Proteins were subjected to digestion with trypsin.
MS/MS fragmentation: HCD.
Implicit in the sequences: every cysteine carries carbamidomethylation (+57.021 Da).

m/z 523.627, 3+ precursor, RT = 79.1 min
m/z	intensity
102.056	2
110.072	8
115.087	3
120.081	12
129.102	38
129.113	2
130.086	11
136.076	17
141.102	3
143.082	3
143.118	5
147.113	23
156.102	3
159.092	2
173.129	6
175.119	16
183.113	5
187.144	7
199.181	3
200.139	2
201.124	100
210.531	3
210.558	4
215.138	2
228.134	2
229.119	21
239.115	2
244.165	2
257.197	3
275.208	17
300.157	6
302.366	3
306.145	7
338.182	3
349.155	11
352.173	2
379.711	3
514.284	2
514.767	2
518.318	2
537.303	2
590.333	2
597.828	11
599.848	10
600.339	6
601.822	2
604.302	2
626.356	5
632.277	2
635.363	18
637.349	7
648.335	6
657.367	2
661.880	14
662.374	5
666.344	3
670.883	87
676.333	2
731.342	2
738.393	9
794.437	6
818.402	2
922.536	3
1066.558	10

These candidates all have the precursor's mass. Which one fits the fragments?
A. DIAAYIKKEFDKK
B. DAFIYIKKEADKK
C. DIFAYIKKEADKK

A; DIAAYIKKEFDKK.

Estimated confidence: near certain
Peaks accounted for: 102.056 Imm-E | 115.087 int AA-CO | 120.081 Imm-F | 129.102 y1-H2O | 130.086 y1-NH3 | 136.076 Imm-Y | 143.082 int AA | 147.113 y1 | 201.124 a2 | 229.119 b2 | 257.197 y2-H2O | 275.208 y2 | 300.157 b3 | 306.145 int AAY | 379.711 b7-NH3++ | 518.318 y8++ | 537.303 y4 | 590.333 b10++ | 599.848 y9++ | 626.356 y10-H2O++ | 635.363 y10++ | 648.335 y5-H2O | 661.880 y11-H2O++ | 662.374 y11-NH3++ | 666.344 y5 | 670.883 y11++ | 794.437 y6 | 922.536 y7